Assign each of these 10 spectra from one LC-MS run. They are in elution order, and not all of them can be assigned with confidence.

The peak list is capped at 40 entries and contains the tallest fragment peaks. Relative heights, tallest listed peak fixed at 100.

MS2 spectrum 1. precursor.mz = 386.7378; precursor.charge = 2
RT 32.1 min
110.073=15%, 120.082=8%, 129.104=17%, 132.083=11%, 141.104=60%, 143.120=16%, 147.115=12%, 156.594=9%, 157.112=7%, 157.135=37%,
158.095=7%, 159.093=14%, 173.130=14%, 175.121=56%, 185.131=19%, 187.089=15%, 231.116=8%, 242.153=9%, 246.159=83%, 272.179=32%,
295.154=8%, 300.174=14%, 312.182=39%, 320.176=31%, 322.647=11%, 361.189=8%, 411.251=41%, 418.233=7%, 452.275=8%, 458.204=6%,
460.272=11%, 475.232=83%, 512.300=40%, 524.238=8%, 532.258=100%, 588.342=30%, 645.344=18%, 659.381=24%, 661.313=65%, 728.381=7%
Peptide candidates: {"LAGLAAEK": "90%"}
Matched intensity: 15% | Backbone bonds with an ion: 5 of 7 | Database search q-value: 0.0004 | Precursor neutral mass: 771.461 Da
Identified fragments: {"147.115": "y(1)", "418.233": "y(4)", "588.342": "y(6)", "659.381": "y(7)", "185.131": "b(2)", "242.153": "b(3)", "129.104": "y(1)-H2O", "157.135": "a(2)"}
Another precursor seems to contribute: RYPDLTVHR/3 at m/z 386.22, with y(1) 175.121, y(2) 312.182, b(2) 320.176, y(3) 411.251, y(4) 512.300, b(4) 532.258, b(5) 645.344

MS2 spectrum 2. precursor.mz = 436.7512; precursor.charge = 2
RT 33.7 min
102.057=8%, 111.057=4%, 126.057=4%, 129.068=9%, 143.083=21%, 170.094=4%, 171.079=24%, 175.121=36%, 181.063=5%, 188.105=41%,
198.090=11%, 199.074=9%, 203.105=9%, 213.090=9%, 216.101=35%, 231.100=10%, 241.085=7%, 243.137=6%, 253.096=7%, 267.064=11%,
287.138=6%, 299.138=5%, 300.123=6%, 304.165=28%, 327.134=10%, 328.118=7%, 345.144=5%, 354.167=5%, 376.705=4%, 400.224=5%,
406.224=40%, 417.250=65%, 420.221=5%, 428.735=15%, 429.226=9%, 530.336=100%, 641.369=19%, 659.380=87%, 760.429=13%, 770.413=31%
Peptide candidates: {"QNIIDAAK": "60%", "none of these": "40%"}
Precursor neutral mass: 871.488 Da
Identified fragments: nothing assigned

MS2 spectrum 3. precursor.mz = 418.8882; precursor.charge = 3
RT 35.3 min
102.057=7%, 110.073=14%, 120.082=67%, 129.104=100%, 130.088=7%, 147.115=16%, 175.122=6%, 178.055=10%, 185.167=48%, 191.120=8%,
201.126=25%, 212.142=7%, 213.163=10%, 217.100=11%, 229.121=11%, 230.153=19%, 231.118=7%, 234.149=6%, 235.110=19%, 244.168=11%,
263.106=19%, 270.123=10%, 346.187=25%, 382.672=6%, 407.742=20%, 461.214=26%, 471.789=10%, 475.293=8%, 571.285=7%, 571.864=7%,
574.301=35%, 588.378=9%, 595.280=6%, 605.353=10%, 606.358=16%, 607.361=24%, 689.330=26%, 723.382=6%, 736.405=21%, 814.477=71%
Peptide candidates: {"LGDKLEDTIHN": "60%", "none of these": "40%"}
Precursor neutral mass: 1253.643 Da
Identified fragments: {"270.123": "y(2)", "571.285": "y(10)²⁺", "102.057": "immonium E", "110.073": "immonium H"}

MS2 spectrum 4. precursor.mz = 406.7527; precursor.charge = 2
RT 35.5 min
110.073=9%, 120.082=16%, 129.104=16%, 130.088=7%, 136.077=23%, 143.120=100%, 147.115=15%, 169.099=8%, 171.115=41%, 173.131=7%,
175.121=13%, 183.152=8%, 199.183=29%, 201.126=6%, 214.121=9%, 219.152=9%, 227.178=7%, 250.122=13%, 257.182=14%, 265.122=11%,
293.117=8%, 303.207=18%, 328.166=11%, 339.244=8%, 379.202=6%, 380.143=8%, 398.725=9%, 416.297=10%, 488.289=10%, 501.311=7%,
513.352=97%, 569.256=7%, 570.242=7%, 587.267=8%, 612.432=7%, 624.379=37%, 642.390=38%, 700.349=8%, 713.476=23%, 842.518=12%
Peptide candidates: {"AVEPLGVK": "70%", "none of these": "30%"}
Precursor neutral mass: 811.491 Da
Identified fragments: {"147.115": "y(1)", "303.207": "y(3)", "642.390": "y(6)", "171.115": "b(2)", "129.104": "y(1)-H2O", "130.088": "y(1)-NH3", "624.379": "y(6)-H2O", "379.202": "b(4)-H2O", "143.120": "a(2)"}

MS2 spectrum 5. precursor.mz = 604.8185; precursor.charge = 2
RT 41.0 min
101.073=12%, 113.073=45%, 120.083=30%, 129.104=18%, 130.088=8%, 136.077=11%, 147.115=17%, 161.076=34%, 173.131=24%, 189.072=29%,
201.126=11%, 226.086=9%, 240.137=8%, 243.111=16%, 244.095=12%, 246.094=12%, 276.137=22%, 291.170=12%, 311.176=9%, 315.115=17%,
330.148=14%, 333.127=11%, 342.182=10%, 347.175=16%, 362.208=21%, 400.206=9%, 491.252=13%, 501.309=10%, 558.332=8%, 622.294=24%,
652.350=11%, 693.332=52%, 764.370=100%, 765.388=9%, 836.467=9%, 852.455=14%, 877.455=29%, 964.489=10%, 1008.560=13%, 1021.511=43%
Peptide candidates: {"ENINTDYIVK": "90%"}
Matched intensity: 12% | Backbone bonds with an ion: 3 of 9 | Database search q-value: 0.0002 | Precursor neutral mass: 1207.622 Da
Identified fragments: {"147.115": "y(1)", "852.455": "y(7)", "244.095": "b(2)", "129.104": "y(1)-H2O", "130.088": "y(1)-NH3", "226.086": "b(2)-H2O", "136.077": "immonium Y"}

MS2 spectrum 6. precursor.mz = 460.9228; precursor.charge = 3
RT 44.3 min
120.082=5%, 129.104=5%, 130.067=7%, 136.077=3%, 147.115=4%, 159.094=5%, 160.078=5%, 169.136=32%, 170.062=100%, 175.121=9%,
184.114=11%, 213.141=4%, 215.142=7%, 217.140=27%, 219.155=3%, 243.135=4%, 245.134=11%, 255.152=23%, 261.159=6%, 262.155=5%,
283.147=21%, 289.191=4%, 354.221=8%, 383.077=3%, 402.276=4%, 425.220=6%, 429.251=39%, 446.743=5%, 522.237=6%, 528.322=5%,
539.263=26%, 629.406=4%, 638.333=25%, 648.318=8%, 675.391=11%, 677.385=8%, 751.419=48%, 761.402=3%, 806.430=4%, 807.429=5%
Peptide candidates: {"NSHQWVNIIAAK": "90%"}
Matched intensity: 5% | Backbone bonds with an ion: 4 of 11 | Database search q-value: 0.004 | Precursor neutral mass: 1379.747 Da
Identified fragments: {"147.115": "y(1)", "289.191": "y(3)", "402.276": "y(4)", "629.406": "y(6)", "129.104": "y(1)-H2O", "159.094": "immonium W"}

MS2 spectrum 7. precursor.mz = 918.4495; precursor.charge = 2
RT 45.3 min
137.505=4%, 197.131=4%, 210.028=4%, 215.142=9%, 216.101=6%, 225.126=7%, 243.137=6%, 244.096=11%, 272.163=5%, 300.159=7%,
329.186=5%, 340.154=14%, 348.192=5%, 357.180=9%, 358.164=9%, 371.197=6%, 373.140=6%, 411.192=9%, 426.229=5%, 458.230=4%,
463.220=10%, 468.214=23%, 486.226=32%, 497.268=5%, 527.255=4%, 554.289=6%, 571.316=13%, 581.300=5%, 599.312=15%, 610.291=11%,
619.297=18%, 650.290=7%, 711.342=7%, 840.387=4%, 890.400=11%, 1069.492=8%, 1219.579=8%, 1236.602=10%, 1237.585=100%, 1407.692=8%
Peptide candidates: {"ELDAGLPATQETFNSNK picked at isotope +1": "80%", "none of these": "20%"}
Precursor neutral mass: 1834.884 Da (M+1 peak)
Identified fragments: {"348.192": "y(3)", "1236.602": "y(11)", "243.137": "b(2)", "358.164": "b(3)", "486.226": "b(5)", "599.312": "b(6)", "1219.579": "y(11)-NH3", "610.291": "y(11)-NH3²⁺", "225.126": "b(2)-H2O", "340.154": "b(3)-H2O", "411.192": "b(4)-H2O", "468.214": "b(5)-H2O", "581.300": "b(6)-H2O", "215.142": "a(2)", "458.230": "a(5)", "571.316": "a(6)", "244.096": "int. DAG", "300.159": "int. LDA", "357.180": "int. LDAG", "527.255": "int. PATQE"}

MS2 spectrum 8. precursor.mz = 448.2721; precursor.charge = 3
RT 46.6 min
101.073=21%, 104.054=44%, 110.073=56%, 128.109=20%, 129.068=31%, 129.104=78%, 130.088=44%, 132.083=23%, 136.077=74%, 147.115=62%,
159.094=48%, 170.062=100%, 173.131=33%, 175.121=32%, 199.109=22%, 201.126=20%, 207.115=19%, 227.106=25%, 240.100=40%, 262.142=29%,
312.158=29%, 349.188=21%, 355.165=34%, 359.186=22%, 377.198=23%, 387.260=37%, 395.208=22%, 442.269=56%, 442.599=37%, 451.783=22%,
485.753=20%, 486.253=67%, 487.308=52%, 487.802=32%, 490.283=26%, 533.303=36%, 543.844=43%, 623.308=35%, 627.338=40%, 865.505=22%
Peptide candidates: {"QQLAELRPFIK": "90%"}
Matched intensity: 32% | Backbone bonds with an ion: 4 of 10 | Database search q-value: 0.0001 | Precursor neutral mass: 1341.794 Da
Identified fragments: {"147.115": "y(1)", "387.260": "y(6)²⁺", "451.783": "y(7)²⁺", "543.844": "y(9)²⁺", "129.104": "y(1)-H2O", "130.088": "y(1)-NH3", "240.100": "b(2)-NH3", "533.303": "b(9)-H2O²⁺", "101.073": "a(1)", "442.269": "precursor-H2O³⁺", "442.599": "precursor-NH3³⁺"}

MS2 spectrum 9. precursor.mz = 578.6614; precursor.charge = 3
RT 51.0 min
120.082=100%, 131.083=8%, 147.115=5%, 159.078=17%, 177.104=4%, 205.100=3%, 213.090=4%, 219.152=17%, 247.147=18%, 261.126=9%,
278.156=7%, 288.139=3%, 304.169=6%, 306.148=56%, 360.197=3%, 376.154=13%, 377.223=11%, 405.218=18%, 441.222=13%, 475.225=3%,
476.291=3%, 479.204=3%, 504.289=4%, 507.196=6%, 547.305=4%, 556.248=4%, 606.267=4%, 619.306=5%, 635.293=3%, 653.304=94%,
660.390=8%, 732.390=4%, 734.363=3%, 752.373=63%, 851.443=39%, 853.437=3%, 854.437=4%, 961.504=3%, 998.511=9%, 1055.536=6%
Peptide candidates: {"HQAPLLITQLNAMQR": "90%"}
Matched intensity: 4% | Backbone bonds with an ion: 5 of 14 | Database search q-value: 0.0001 | Precursor neutral mass: 1732.962 Da
Identified fragments: {"619.306": "y(5)", "732.390": "y(6)", "961.504": "y(8)", "547.305": "b(5)", "660.390": "b(6)"}
Another precursor seems to contribute: TGFVVPDYMK/2 at m/z 578.80, with y(1) 147.115, b(2) 159.078, y(2) 278.156, b(3) 306.148, b(4) 405.218, y(3) 441.222, b(5) 504.289, y(4) 556.248, y(5) 653.304, y(6) 752.373, y(7) 851.443, y(8) 998.511, y(9) 1055.536

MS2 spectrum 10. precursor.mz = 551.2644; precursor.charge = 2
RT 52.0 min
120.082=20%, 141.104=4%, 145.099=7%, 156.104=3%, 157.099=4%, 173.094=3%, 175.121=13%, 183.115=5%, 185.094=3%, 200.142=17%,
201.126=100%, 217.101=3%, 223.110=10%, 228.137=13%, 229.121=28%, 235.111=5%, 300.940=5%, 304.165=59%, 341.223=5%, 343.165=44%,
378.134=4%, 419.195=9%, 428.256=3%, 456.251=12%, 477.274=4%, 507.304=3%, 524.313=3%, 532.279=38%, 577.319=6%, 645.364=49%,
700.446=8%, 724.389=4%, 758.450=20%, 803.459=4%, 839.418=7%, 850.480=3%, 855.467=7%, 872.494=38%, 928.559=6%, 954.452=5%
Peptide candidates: {"FDDFSAMIR": "90%"}
Matched intensity: 11% | Backbone bonds with an ion: 5 of 8 | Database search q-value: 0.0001 | Precursor neutral mass: 1100.514 Da
Identified fragments: {"175.121": "y(1)", "577.319": "y(5)", "724.389": "y(6)", "839.418": "y(7)", "954.452": "y(8)", "378.134": "b(3)", "235.111": "a(2)", "120.082": "immonium F"}
Another precursor seems to contribute: DINLIIDER/2 at m/z 550.81, with b(2) 229.121, y(2) 304.165, b(3) 343.165, y(3) 419.195, b(4) 456.251, y(4) 532.279, y(5) 645.364, y(6) 758.450, y(7) 872.494

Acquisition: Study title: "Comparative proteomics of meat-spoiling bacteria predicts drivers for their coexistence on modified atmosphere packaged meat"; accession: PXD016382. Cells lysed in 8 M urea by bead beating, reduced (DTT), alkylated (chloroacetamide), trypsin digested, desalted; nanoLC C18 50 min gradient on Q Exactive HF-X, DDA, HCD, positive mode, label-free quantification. Sample conditions: material: bacterial cells; medium: meat simulation medium; time: exponential growth phase. Proteins were subjected to digestion with trypsin. Instrument: Q Exactive HF-X; fragmentation: HCD.